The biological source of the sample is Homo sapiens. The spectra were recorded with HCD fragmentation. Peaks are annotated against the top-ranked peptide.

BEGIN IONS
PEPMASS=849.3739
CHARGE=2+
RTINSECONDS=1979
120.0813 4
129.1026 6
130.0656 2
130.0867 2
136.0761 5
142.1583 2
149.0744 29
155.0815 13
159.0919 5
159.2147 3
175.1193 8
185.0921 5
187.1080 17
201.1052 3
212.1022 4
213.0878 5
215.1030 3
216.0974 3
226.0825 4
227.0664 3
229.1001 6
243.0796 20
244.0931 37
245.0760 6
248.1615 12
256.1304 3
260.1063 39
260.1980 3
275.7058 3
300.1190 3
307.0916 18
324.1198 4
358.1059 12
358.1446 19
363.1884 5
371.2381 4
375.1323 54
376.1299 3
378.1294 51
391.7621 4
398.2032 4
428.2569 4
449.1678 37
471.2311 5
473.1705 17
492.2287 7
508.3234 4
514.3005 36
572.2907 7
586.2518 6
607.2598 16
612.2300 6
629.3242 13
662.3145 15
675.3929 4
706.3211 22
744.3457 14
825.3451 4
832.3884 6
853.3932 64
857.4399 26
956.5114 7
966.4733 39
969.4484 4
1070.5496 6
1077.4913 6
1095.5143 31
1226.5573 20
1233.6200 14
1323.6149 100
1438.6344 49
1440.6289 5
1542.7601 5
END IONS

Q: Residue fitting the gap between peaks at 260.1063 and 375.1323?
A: The residue mass of aspartate (D) is 115.0269, which matches the gap of 115.0260.

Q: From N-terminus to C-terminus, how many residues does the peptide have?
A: 14 residues in total.

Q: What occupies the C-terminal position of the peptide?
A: Residue: lysine (K).

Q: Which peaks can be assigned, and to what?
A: y2+ = 248.1615, y4+ = 492.2287, y5+ = 607.2598, y6+ = 706.3211, y7+ = 853.3932, y8+ = 966.4733, y9+ = 1095.5143, y10+ = 1226.5573, y11+ = 1323.6149, y11++ = 662.3145, y12+ = 1438.6344, b2+ = 260.1063, b3+ = 375.1323, y1-H2O+ = 129.1026, y1-NH3+ = 130.0867, y9-H2O+ = 1077.4913, b2-NH3+ = 243.0796, b3-NH3+ = 358.1059, int. DP-CO = 185.0921, int. VD-CO = 187.1080, int. PM-CO = 201.1052, int. DP = 213.0878, int. VD = 215.1030, int. QD-CO = 216.0974, int. DE-H2O = 227.0664, int. PM = 229.1001, int. QD = 244.0931, int. DE = 245.0760, int. PME = 358.1446, int. DPME = 473.1705, imm(F) = 120.0813

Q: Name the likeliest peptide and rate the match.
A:
1) MQDPMEIFVDDETK, probability 0.99

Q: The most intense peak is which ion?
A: The ion observed at m/z 1323.6149 is y11+. It represents the last 11 residues (PMEIFVDDETK), charge 1+.

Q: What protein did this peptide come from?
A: Spliceosome RNA helicase DDX39B (DDX39B, Q13838), residues 243 to 256.

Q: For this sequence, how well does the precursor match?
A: The calculated m/z comes out at 849.3735, for an error of +0.5 ppm.